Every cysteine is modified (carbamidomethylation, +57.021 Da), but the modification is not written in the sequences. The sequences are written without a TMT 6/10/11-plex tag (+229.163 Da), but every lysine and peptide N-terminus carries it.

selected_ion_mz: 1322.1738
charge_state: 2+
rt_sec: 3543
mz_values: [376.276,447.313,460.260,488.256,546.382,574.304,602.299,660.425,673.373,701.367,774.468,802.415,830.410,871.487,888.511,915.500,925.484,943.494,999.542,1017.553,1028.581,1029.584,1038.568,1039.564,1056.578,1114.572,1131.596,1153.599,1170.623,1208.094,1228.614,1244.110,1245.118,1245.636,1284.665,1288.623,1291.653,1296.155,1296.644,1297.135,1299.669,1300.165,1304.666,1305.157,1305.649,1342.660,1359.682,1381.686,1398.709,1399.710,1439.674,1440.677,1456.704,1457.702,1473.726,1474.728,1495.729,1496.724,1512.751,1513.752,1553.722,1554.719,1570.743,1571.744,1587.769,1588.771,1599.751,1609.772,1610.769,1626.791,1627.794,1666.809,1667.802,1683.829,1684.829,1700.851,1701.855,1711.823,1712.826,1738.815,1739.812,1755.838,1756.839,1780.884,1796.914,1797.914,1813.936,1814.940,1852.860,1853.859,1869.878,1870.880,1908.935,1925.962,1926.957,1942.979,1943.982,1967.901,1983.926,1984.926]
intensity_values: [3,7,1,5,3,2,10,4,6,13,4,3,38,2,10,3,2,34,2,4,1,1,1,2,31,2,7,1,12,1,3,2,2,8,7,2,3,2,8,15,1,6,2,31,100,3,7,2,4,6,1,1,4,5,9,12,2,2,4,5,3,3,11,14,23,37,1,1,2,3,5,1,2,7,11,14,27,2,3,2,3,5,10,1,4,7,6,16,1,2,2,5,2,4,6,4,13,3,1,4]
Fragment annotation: y1 = 376.276, y2 = 447.313, y3 = 546.382, y4 = 660.425, y5 = 774.468, y6 = 888.511, y7 = 1017.553, y8 = 1131.596, y9 = 1245.636, y10 = 1359.682, y11 = 1473.726, y12 = 1587.769, y13 = 1700.851, y14 = 1813.936, y15 = 1942.979, b2 = 488.256, b3 = 602.299, b4 = 701.367, b5 = 830.410, b6 = 943.494, b7 = 1056.578, b8 = 1170.623, b9 = 1284.665, b10 = 1398.709, b11 = 1512.751, b12 = 1626.791, b13 = 1755.838, b14 = 1869.878, b15 = 1983.926, y6-17 = 871.487, y7-18 = 999.542, y8-17 = 1114.572, y9-17 = 1228.614, y10-17 = 1342.660, y11-17 = 1456.704, y12-17 = 1570.743, y13-17 = 1683.829, y14-17 = 1796.914, y15-17 = 1925.962, b6-18 = 925.484, b7-18 = 1038.568, b8-17 = 1153.599, b10-17 = 1381.686, b11-17 = 1495.729, b12-17 = 1609.772, b13-17 = 1738.815, b14-17 = 1852.860, a2 = 460.260, a3 = 574.304, a4 = 673.373, a5 = 802.415, a6 = 915.500, a7 = 1028.581, a7 iso1 = 1029.584, b7-18 iso1 = 1039.564, b10 iso1 = 1399.710, y11-17 iso1 = 1457.702, y11 iso1 = 1474.728, b11-17 iso1 = 1496.724, b11 iso1 = 1513.752, y12-17 iso1 = 1571.744, y12 iso1 = 1588.771, b12-17 iso1 = 1610.769, b12 iso1 = 1627.794, y13-17 iso1 = 1684.829, y13 iso1 = 1701.855, b13-17 iso1 = 1739.812, y14-17 iso1 = 1797.914, b14-17 iso1 = 1853.859, b14 iso1 = 1870.880, y15-17 iso1 = 1926.957
Call: EENVEIINNNNNENNNVAK, 99%
Modified residues: only the fixed ones; Elemental formula: C103[13C]8H181N31[15N]2O41; Calculated monoisotopic mass: 2642.3302 Da; Precursor error: +1.1 ppm; Share of listed intensity explained: 68%; Bond coverage: 17 of 18; Protein match: Uncharacterized protein (PF3D7_0706500, C0H4L6); Protein positions: 847-865; Measured neutral mass: 2642.333 Da

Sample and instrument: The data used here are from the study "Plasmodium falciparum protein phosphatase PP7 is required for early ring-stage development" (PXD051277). Species: Plasmodium falciparum 3D7. Recorded for this sample: strain: 3D7 DiCre PP7-HA:loxP; material: schizonts (saponin-lysed parasite pellet); medium: RPMI 1640 with Albumax II in human erythrocytes; extract: SMOAC phosphopeptide enrichment, basic reversed-phase fractionation; tmt channels: vehicle (DMSO) vs rapamycin-induced PP7 disruption, 5 each; fraction: fraction 4. Protease: trypsin. Setup: Orbitrap Eclipse, CID.